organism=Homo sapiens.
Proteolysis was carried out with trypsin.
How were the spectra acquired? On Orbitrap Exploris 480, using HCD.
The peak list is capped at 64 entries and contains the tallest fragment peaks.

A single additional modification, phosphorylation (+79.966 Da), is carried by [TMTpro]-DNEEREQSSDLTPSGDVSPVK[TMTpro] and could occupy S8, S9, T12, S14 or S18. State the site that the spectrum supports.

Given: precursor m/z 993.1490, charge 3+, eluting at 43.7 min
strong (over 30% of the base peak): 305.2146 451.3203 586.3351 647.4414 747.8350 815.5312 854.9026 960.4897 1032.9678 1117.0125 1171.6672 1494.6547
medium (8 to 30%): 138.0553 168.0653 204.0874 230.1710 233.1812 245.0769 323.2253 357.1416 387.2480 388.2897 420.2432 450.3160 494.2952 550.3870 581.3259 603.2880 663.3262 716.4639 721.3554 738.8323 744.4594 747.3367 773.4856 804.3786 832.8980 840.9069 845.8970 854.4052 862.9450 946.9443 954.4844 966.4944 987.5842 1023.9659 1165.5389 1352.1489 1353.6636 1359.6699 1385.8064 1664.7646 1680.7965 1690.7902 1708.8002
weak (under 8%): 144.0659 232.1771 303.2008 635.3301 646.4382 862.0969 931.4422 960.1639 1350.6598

With the modification at S18, the peptide reads [TMTpro]-DNEEREQSSDLTPSGDVS[Phospho]PVK[TMTpro]. The fragment evidence, b14^2 at 946.9443 and b16^2 at 1032.9678, agrees with S18 but not with S14. Supporting ion data: b12^2 at 854.9026, b16^2 at 1032.9678 and b12 at 1708.8002. Fit: S18, not T12. Placement on S18 fits b10^2 at 747.8350, b16^2 at 1032.9678 and b10 at 1494.6547; placement on S9 does not.

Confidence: 99%
Assignments: cleaved tag = 305.21, internal PSGD = 357.14, b1 = 420.24, y1 = 451.32, y7-H3PO4^2 = 494.30, y2 = 550.39, y9-H3PO4^2 = 586.34, b7^2 = 603.29, y9^2 = 635.33, y3 = 647.44, b3 = 663.33, y4-H3PO4 = 716.46, b10-H2O^2 = 738.83, b10^2 = 747.84, b11^2 = 804.38, y5-H3PO4 = 815.53, b12-H2O^2 = 845.90, b12^2 = 854.90, b5-NH3 = 931.44, b14^2 = 946.94, precursor-H3PO4^3 = 960.49, y16-H3PO4^2 = 966.49, y7-H3PO4 = 987.58, b16-H2O^2 = 1023.97, b16^2 = 1032.97, b18-H3PO4^2 = 1117.01, b19-H3PO4^2 = 1165.54, y9-H3PO4 = 1171.67, y10-NH3 = 1353.66, y11-H3PO4 = 1385.81, b10 = 1494.65, a12 = 1680.80, b12-H2O = 1690.79, b12 = 1708.80